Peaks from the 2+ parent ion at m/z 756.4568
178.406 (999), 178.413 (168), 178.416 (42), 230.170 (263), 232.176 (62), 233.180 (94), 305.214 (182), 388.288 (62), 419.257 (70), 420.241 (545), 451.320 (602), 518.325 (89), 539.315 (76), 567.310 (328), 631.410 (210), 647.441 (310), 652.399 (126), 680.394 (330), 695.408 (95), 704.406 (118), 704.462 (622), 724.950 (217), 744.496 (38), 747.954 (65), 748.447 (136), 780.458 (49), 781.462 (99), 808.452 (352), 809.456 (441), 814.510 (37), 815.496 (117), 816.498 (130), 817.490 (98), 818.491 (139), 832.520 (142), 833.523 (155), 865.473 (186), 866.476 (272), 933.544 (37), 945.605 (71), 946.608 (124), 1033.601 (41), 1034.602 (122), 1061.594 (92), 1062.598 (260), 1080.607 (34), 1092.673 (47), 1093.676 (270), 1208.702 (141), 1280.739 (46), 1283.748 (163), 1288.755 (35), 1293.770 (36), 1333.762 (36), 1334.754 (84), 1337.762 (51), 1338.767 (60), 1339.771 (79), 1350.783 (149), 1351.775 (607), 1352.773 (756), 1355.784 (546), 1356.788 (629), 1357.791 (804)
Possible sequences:
1. (tmtpro)-DFLQGPVK(tmtpro) - 0.99
PTMs: a TMTpro tag on the N-terminus and a TMTpro tag on K8; Elemental formula: C58[13C]14H116N12[15N]4O18; Calculated monoisotopic mass: 1510.9005 Da; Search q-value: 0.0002; Observed mass: 1510.899 Da
Matched peaks: y4 704.462, y1 451.320, b1 420.241, b4 808.452, b3 680.394, b2 567.310, y3 647.441, b5 865.473, whole tag 305.214, y5 832.520, a3 652.399, y5-17 815.496, b7 1061.594, a2 539.315, y6 945.605, a4 780.458, y7 1092.673, a7 1033.601

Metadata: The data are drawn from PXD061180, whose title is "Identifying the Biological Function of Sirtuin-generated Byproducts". The analysed material came from Homo sapiens. Sample details: strain: HCT116; material: cell lysate; extract: soluble fraction after 48-58 °C heat gradient; multiplexed treatments: water control, O-acetyl-ADP-ribose, ADP-ribose, nicotinamide, NAD, AMP (1 mM each). The protein sample was treated with trypsin for digestion. Note that the data were acquired on Orbitrap Fusion Lumos with HCD fragmentation.